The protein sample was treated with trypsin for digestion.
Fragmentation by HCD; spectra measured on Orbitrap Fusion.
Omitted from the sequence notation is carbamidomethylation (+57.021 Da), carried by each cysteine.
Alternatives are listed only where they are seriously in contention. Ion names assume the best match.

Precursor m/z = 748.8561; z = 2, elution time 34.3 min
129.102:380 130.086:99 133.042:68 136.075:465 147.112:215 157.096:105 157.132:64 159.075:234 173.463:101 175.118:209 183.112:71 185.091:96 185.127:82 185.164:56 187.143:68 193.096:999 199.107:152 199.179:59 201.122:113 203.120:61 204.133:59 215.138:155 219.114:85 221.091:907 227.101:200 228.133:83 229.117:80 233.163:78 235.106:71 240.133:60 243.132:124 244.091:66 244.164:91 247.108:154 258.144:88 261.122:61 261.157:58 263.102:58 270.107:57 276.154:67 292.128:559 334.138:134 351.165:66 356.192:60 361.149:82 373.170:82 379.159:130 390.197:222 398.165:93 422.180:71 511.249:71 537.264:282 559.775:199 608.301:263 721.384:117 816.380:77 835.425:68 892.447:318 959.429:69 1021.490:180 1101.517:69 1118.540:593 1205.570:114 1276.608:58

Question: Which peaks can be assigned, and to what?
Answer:
ion	m/z
y1+	147.112
y2+	276.154
y3+	390.197
y4+	537.264
y5+	608.301
y6+	721.384
y7+	835.425
y8+	892.447
y9+	1021.490
y9++	511.249
y10+	1118.540
y10++	559.775
y11+	1205.570
y12+	1276.608
b2+	221.091
b3+	292.128
b4+	379.159
y1-H2O+	129.102
y1-NH3+	130.086
y2-H2O+	258.144
y3-NH3+	373.170
y10-NH3+	1101.517
b4-H2O+	361.149
a2+	193.096
a4+	351.165
int. SP-CO	157.096
int. LA-CO	157.132
int. AS	159.075
int. SP	185.091
int. LA	185.127
int. PE-CO	199.107
int. AF	219.114
int. PE	227.101
int. NL	228.133
int. YA	235.106
int. NE	244.091
int. GNLA	356.192
int. PEGN	398.165
immonium Y	136.075

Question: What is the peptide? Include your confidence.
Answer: GYASPEGNLAFNEK
Confidence: confident

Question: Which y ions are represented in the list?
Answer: y1, y2, y3, y4, y5, y6, y7, y8, y9, y10, y11 and y12.